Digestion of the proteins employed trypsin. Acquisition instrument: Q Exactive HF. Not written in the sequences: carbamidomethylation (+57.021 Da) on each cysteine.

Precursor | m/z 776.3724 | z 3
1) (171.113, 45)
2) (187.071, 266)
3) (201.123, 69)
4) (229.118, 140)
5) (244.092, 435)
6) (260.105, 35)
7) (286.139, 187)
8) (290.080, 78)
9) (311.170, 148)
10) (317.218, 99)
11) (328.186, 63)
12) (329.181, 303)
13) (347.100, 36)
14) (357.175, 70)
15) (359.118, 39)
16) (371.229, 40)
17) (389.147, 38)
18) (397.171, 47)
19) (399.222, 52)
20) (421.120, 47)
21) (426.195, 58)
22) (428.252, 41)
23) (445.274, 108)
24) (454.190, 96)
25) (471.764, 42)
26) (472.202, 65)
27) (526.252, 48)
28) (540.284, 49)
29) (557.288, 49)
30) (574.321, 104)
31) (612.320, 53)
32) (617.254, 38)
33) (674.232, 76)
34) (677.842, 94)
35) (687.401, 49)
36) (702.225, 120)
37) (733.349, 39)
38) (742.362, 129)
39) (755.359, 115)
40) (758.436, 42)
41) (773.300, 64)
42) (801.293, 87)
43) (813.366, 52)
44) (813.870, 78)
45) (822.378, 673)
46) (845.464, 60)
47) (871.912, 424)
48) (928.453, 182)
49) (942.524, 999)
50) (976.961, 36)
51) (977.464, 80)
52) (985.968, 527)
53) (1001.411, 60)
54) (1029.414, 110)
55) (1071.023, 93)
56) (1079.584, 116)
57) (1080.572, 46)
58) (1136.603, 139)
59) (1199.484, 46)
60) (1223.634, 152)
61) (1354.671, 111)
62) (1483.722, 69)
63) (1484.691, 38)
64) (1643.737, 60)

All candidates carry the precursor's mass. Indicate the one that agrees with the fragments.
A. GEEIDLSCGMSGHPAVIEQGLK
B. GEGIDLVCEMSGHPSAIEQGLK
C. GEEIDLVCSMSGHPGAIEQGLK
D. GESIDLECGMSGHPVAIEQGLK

(B)
The b and y ion matches total 6 for A, 26 for B, 7 for C and 7 for D.

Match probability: 0.99
Assigned peaks:
* 317.218 = y3+
* 445.274 = y4+
* 574.321 = y5+
* 687.401 = y6+
* 758.436 = y7+
* 845.464 = y8+
* 942.524 = y9+
* 471.764 = y9++
* 1079.584 = y10+
* 1136.603 = y11+
* 1223.634 = y12+
* 612.320 = y12++
* 1354.671 = y13+
* 677.842 = y13++
* 1483.722 = y14+
* 742.362 = y14++
* 1643.737 = y15+
* 822.378 = y15++
* 871.912 = y16++
* 928.453 = y17++
* 985.968 = y18++
* 1071.023 = y20++
* 187.071 = b2+
* 244.092 = b3+
* 357.175 = b4+
* 472.202 = b5+
* 428.252 = y4-NH3+
* 557.288 = y5-NH3+
* 733.349 = y14-H2O++
* 813.366 = y15-H2O++
* 813.870 = y15-NH3++
* 976.961 = y18-H2O++
* 454.190 = b5-H2O+
* 329.181 = a4+
* 171.113 = internal GI
* 201.123 = internal ID-CO
* 229.118 = internal ID
* 260.105 = internal VC
* 286.139 = internal GID
* 290.080 = internal CE
* 328.186 = internal DLV
* 389.147 = internal VCE
* 399.222 = internal GIDL
* 421.120 = internal CEM
* 977.464 = y18-H2O++ iso1